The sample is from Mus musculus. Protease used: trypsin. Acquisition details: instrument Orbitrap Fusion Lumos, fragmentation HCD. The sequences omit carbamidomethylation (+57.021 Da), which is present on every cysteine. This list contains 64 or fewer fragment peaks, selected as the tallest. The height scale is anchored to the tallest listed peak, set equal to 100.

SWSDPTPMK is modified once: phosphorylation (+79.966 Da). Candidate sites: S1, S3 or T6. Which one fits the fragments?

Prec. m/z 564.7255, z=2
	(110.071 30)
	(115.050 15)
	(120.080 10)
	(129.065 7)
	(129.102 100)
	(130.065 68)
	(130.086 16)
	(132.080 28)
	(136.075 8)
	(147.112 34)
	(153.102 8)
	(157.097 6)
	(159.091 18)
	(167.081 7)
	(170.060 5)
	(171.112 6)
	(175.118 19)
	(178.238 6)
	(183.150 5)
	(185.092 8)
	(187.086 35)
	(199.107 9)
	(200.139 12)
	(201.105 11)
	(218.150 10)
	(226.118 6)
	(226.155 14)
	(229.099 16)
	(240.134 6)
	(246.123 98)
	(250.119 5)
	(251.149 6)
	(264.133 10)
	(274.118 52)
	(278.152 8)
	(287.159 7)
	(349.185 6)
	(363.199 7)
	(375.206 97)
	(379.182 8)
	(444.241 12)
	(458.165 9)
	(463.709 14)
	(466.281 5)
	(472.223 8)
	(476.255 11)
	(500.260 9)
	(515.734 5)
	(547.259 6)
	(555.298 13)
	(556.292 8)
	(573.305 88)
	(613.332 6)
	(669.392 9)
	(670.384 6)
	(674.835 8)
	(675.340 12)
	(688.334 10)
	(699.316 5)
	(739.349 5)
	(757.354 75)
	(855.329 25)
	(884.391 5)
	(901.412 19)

S3 accounts for b2 at 274.118 and y7 at 855.329, which S1 cannot do. y4 at 476.255, y5 at 573.305 and y6 at 688.334: consistent with S3, not with T6. The modified residue is S3: SWS[Phospho]DPTPMK.

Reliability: high, 99%
Assignments: 129.102 -> y1-H2O | 130.086 -> y1-NH3 | 147.112 -> y1 | 159.091 -> imm. W | 171.112 -> int. PT-CO | 199.107 -> int. PT | 201.105 -> int. PM-CO | 229.099 -> int. PM | 246.123 -> a2 | 274.118 -> b2 | 278.152 -> y2 | 287.159 -> y5²⁺ | 375.206 -> y3 | 379.182 -> y7-H3PO4²⁺ | 458.165 -> b4-H3PO4 | 472.223 -> y8-H3PO4²⁺ | 476.255 -> y4 | 515.734 -> parent-H3PO4²⁺ | 555.298 -> y5-H2O | 573.305 -> y5 | 688.334 -> y6 | 757.354 -> y7-H3PO4 | 855.329 -> y7